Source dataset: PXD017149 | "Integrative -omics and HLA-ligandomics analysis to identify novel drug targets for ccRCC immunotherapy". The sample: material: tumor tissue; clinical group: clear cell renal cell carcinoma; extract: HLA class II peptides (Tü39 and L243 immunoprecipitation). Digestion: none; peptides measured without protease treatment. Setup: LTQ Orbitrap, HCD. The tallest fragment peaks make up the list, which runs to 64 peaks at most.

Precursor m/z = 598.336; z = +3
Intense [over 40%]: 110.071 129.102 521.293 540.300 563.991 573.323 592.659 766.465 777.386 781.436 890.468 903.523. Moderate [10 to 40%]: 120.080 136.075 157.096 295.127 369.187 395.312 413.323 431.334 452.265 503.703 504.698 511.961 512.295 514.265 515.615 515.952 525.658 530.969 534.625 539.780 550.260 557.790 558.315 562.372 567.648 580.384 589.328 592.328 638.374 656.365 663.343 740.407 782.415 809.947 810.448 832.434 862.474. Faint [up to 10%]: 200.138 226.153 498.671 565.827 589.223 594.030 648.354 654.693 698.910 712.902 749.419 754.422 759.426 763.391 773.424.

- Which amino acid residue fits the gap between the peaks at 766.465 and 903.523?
  gap=137.058; residue=histidine (H); residue mass=137.059

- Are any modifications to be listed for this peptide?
  No, nothing to report.

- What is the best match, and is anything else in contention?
  REYTINIHKRIHGVG [0.99]

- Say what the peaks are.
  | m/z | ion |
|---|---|
| 369.187 | y4 |
| 638.374 | y6 |
| 766.465 | y7 |
| 903.523 | y8 |
| 452.265 | y8 2+ |
| 565.827 | y10 2+ |
| 754.422 | y13 2+ |
| 550.260 | b4 |
| 663.343 | b5 |
| 777.386 | b6 |
| 890.468 | b7 |
| 514.265 | b8 2+ |
| 656.365 | b10 2+ |
| 712.902 | b11 2+ |
| 781.436 | b12 2+ |
| 809.947 | b13 2+ |
| 157.096 | y2-H2O |
| 862.474 | a7 |
| 592.328 | p-H2O 3+ |
| 592.659 | p-NH3 3+ |
| 110.071 | immonium H |
| 136.075 | immonium Y |
| 810.448 | b13 2+ isotope |

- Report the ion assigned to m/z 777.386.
  The peak at m/z 777.386 is b6: the first 6 residues (REYTIN), charge 1+.